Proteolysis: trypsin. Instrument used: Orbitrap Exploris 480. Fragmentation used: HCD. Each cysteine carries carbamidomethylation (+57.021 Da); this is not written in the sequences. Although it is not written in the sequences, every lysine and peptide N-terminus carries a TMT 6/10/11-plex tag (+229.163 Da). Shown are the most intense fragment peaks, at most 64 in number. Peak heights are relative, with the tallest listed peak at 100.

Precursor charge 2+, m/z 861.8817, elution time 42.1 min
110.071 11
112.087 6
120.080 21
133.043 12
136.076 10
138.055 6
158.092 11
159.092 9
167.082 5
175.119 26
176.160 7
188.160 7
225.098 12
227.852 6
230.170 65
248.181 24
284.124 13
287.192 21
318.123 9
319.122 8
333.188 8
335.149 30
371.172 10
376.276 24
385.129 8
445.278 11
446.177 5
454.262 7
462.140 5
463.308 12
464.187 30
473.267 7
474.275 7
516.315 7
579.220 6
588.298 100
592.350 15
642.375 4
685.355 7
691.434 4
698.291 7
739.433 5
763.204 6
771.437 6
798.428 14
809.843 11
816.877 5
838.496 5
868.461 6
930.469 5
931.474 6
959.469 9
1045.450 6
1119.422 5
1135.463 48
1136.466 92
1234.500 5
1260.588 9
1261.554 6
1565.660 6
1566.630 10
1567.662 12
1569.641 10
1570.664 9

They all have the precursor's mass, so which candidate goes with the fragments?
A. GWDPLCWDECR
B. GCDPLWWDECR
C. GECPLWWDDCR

Answer: A (GWDPLCWDECR).

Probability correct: 99%
Marked peaks:
  112.09 Imm-R-NH3
  133.04 Imm-C(cam)
  158.09 y(1)-NH3+
  159.09 Imm-W
  175.12 y(1)+
  230.17 intact tag
  287.19 b(1)+
  318.12 y(2)-NH3+
  335.15 y(2)+
  371.17 PLC internal
  445.28 a(2)+
  446.18 y(3)-H2O+
  462.14 CWD internal
  464.19 y(3)+
  473.27 b(2)+
  579.22 y(4)+
  588.30 b(3)+
  685.36 b(4)+
  798.43 b(5)+
  1135.46 y(8)+